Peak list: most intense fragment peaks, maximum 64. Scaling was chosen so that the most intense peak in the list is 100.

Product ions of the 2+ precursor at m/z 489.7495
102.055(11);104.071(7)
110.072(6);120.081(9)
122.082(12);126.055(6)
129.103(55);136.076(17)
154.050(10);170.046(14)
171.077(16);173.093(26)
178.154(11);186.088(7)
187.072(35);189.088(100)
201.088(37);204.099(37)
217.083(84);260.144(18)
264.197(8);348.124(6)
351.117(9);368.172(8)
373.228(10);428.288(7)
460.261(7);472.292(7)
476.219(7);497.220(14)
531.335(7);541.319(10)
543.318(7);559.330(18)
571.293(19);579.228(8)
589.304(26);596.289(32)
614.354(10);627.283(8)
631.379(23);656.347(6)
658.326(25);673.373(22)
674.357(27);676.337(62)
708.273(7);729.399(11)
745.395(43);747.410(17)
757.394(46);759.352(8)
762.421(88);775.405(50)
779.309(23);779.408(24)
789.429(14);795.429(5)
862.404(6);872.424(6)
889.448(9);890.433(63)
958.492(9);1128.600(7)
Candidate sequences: {"SEMKLSVNA": "almost certain"}
Modifications: none; Elemental formula: C40H71N11O15S; Theoretical neutral mass: 977.4852 Da; Matched intensity: 56%; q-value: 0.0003; Source protein: Actin-related protein 2/3 complex subunit 4 (ARPC4, P59998); Precursor neutral mass: 977.484 Da; Order not fixed by the main ion series: S1-E2
Identified fragments: 102.055 E immonium | 186.088 y2-H2O | 187.072 y2-NH3 | 189.088 a2 | 204.099 y2 | 217.083 b2 | 260.144 MK internal | 348.124 b3 | 373.228 MKL internal | 428.288 KLSV internal | 460.261 MKLS internal | 476.219 b4 | 571.293 b5-H2O | 589.304 b5 | 614.354 y6-NH3 | 631.379 y6 | 658.326 b6-H2O | 676.337 b6 | 745.395 y7-NH3 | 747.410 a7 | 757.394 b7-H2O | 762.421 y7 | 775.405 b7 | 872.424 b8-NH3 | 889.448 b8

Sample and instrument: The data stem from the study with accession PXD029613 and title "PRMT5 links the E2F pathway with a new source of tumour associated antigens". Sample from Homo sapiens. No protease step here; the peptides were measured undigested. The mass spectrometer was Orbitrap Fusion Lumos.